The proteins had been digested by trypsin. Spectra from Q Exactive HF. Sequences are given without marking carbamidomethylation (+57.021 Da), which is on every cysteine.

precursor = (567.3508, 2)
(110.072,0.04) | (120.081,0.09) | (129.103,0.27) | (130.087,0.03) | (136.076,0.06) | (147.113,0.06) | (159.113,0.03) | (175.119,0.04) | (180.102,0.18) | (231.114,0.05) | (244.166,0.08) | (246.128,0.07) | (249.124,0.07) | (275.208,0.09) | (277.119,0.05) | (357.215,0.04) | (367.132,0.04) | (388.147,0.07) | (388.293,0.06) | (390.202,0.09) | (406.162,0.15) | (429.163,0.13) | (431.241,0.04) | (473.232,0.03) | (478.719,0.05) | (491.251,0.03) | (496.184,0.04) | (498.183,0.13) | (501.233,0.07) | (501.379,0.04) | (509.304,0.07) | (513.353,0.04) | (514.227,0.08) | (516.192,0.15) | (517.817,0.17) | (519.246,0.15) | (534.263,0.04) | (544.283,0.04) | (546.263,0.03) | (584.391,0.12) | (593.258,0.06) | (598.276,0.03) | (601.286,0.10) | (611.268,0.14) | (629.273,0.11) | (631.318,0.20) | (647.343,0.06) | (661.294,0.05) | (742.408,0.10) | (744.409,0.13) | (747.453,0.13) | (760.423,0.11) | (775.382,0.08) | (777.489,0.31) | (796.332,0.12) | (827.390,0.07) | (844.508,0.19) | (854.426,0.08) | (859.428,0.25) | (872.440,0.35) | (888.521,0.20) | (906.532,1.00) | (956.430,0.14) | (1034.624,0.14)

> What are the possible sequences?
1. VKEFELIKK (99%)

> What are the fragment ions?
- Imm-F, 120.08
- y1-H2O+, 129.10
- y1-NH3+, 130.09
- y1+, 147.11
- y2+, 275.21
- b3+, 357.22
- y3+, 388.29
- int FEL, 390.20
- int EFE, 406.16
- y4+, 501.38
- y8-NH3++, 509.30
- y8++, 517.82
- int EFEL, 519.25
- y6+, 777.49
- y7-H2O+, 888.52
- y7+, 906.53
- y8+, 1034.62

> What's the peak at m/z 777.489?
m/z 777.489 is labelled y6+, which refers to the last 6 residues (FELIKK), charge 1+.